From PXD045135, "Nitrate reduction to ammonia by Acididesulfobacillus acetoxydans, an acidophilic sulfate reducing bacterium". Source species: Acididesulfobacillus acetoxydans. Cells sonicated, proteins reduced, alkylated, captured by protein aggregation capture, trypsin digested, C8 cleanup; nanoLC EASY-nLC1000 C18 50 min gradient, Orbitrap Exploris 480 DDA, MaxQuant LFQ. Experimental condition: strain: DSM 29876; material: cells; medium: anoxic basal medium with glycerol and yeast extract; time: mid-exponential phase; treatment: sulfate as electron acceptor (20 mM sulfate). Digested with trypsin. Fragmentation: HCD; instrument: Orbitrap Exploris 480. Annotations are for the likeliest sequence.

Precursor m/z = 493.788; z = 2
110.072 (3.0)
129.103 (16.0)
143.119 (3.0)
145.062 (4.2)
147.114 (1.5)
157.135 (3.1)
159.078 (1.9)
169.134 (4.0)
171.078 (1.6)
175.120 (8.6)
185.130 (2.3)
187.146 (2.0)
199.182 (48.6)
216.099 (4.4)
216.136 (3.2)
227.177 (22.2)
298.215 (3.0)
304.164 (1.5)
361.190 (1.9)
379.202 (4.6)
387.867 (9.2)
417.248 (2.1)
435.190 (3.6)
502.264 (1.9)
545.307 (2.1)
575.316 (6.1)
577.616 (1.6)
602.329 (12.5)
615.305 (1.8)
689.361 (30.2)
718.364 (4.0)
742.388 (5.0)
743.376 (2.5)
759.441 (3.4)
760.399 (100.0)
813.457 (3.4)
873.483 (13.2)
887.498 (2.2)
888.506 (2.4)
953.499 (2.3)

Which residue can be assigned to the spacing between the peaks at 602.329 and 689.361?
The difference is 87.032, which corresponds to serine (S), residue mass 87.032.

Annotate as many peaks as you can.
175.120 y1 +R, 304.164 y2 +E, 417.248 y3 +L, 545.307 y4 +Q, 602.329 y5 +G, 689.361 y6 +S, 760.399 y7 +A, 873.483 y8 +L, 227.177 b2 +LL, 298.215 b3 +A, 742.388 y7-H2O, 743.376 y7-NH3, 199.182 a2, 145.062 internal SG, 157.135 internal LA-CO, 159.078 internal AS, 185.130 internal LA, 216.099 internal ASG

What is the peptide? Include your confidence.
1. LLASGQLER | 99%

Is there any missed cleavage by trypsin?
Zero missed sites.